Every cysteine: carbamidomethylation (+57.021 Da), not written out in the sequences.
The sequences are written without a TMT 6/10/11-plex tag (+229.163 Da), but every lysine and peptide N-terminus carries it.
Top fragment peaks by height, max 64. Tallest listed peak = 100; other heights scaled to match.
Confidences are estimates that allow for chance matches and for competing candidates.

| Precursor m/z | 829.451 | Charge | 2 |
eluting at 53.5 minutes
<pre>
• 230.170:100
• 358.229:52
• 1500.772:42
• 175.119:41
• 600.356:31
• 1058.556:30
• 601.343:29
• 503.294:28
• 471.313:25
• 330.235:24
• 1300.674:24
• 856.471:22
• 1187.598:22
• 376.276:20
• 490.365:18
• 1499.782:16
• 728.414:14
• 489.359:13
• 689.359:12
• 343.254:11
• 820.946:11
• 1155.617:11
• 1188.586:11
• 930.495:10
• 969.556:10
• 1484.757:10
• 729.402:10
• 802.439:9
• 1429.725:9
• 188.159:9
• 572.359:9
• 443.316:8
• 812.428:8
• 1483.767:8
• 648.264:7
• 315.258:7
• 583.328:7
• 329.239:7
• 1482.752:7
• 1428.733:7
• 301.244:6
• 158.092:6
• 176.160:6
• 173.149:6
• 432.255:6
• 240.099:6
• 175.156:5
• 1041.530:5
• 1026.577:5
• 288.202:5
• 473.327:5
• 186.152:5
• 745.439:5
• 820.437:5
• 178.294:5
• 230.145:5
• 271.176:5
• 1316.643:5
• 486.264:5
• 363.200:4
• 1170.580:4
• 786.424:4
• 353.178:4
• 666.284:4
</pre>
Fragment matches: y1-NH3 158.092; y1 175.119; cleaved tag 230.170; y2-NH3 271.176; y2 288.202; a1 330.235; b1 358.229; y4 432.255; a2 443.316; b2 471.313; y5-NH3 486.264; y5 503.294; a3 572.359; b3-NH3 583.328; b3 600.356; y7 689.359; b4 728.414; y8 802.439; parent-NH3++ 820.946; b5 856.471; y9 930.495; b6 969.556; b7 1026.577; y10-NH3 1041.530; y10 1058.556; b8 1155.617; y11-NH3 1170.580; y11 1187.598; y12 1300.674
Interpretation: QLEQQLGEAGSLR
Match confidence: 90%
Other contenders: none found
Theoretical neutral mass: 1656.8998 Da
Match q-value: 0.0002
Protein: Thyroid hormone receptor alpha (Thra, P63058)
Organism: Mus musculus

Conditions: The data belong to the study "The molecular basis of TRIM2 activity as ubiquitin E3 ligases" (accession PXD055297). Species in the dataset: Homo sapiens and Mus musculus. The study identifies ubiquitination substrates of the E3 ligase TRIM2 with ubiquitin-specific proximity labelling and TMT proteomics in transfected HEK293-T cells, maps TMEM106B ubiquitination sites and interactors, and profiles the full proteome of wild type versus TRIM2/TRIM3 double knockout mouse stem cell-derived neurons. Experimental condition: method: TMT isobaric labelling, high pH reversed-phase fractionation, nanoLC-MS/MS DDA; fraction: fraction 7. The proteins had been digested by trypsin. The fragments were produced by HCD.